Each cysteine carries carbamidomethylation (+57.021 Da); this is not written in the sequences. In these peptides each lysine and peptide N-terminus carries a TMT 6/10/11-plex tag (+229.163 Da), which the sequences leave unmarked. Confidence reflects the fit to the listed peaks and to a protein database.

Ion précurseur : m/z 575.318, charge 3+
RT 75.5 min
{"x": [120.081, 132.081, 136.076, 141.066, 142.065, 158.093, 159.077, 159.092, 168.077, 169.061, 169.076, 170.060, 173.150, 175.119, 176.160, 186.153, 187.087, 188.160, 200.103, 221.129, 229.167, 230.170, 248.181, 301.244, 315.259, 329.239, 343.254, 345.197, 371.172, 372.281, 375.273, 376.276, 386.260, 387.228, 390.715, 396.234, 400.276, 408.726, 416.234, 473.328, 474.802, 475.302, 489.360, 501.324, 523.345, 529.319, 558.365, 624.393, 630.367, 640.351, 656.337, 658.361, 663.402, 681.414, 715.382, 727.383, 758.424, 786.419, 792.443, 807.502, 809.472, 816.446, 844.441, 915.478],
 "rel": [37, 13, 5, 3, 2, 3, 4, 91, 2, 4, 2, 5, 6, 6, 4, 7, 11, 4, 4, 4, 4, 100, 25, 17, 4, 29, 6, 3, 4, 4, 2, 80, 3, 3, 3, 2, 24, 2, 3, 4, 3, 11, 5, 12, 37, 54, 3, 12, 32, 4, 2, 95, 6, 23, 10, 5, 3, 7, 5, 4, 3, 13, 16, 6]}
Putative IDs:
1. VAEEWAQGTFK: 99%
Mods: only the fixed ones
Chemical formula: C74[13C]8H124N16[15N]2O22
Monoisotopic mass: 1722.9347 Da
Bond coverage: 10 of 10
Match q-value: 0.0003
Source protein: Argininosuccinate lyase (Asl, Q91YI0)
Precursor neutral mass: 1722.932 Da
Order taken from the database: none
Labelled peaks: {"y1": 376.276, "y2": 523.345, "y3": 624.393, "y4": 681.414, "y5": 809.472, "b1": 329.239, "b2": 400.276, "b3": 529.319, "b4": 658.361, "b5": 844.441, "b6": 915.478, "y4-H2O": 663.402, "y5-NH3": 792.443, "y5-H2O^2": 396.234, "b4-H2O": 640.351, "a1": 301.244, "a2": 372.281, "a3": 501.324, "a4": 630.367, "a5": 816.446, "GT-H2O internal": 141.066, "GT internal": 159.077, "AQ internal": 200.103, "immonium F": 120.081, "immonium W": 159.092, "cleaved tag": 230.170}

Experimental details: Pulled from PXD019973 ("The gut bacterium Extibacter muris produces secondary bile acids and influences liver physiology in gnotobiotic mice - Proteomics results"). The biological material was derived from Mus musculus. Conditions of this sample: material: liver. Cleaved with trypsin. The experiment used Q Exactive HF as its mass spectrometer.